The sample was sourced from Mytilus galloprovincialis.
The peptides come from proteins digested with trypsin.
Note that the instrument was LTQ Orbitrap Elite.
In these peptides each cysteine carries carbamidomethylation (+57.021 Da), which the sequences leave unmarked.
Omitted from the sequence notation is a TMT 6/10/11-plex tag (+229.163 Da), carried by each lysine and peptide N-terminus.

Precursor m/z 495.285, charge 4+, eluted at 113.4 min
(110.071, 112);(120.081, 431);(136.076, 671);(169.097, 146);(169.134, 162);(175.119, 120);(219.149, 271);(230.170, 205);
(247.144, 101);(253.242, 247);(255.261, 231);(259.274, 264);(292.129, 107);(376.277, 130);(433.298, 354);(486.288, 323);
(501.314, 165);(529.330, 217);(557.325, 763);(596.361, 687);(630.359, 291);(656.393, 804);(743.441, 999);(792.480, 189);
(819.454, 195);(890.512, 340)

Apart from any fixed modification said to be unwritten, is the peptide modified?
No.

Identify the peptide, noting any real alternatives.
1. GAAGAVYQAPAPVYGK, confident

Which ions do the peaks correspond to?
[(376.277, "y1"), (433.298, "y2"), (596.361, "y3"), (792.480, "y5"), (486.288, "b4"), (557.325, "b5"), (656.393, "b6"), (819.454, "b7"), (529.330, "a5"), (169.097, "internal-AP"), (292.129, "internal-YQ"), (136.076, "Y immonium"), (230.170, "whole tag")]

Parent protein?
Collagen, type IV, alpha (MGAL_10B056450, A0A8B6EZ83), residues 264 to 279.

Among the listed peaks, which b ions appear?
b4, b5, b6 and b7.

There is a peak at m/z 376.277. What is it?
The peak at m/z 376.277 comes from y1, that is, the last residue (K), charge 1+.

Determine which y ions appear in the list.
y1, y2, y3 and y5.